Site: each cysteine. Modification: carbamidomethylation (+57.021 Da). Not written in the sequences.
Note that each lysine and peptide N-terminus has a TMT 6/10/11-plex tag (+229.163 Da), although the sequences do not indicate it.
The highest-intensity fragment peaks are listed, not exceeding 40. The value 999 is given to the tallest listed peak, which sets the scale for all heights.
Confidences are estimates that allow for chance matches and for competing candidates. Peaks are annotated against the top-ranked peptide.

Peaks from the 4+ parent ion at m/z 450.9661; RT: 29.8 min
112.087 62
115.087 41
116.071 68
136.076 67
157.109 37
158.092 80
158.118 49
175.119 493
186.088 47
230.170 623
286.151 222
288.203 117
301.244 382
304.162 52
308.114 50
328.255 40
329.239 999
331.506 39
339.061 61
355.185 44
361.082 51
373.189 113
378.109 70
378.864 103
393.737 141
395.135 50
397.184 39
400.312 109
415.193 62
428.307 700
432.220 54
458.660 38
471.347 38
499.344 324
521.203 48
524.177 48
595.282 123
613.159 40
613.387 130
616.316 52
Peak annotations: 112.09: imm(R-17) | 136.08: imm(Y) | 157.11: y_1-18 | 158.09: y_1-17 | 175.12: y_1 | 186.09: internal AN | 230.17: cleaved tag | 286.15: y_2-18 | 301.24: a_1 | 304.16: y_2 | 329.24: b_1 | 339.06: internal NAD[+37.9469] | 400.31: a_2 | 415.19: y_3-17 | 428.31: b_2 | 432.22: y_3 | 458.66: y_7-17^2 | 471.35: a_3 | 499.34: b_3 | 595.28: y_4 | 613.39: b_4
Match: VVANSPANADYQER + a calcium ion in place of two protons (+37.947 Da) (site open)
Match probability: 0.90
Measured neutral mass: 1799.835 Da

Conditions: Sample species: Mus musculus. Sample conditions: strain: C57BL/6 background; material: tibialis anterior muscle; health: mixed: healthy and Duchenne muscular dystrophy models; time: 16 weeks of age; multiplexed genotypes: wild type, mdx, mdx52 (3 mice each); fraction: IEF fraction 21. The digestion used trypsin. Fragmentation: HCD; instrument: Q Exactive.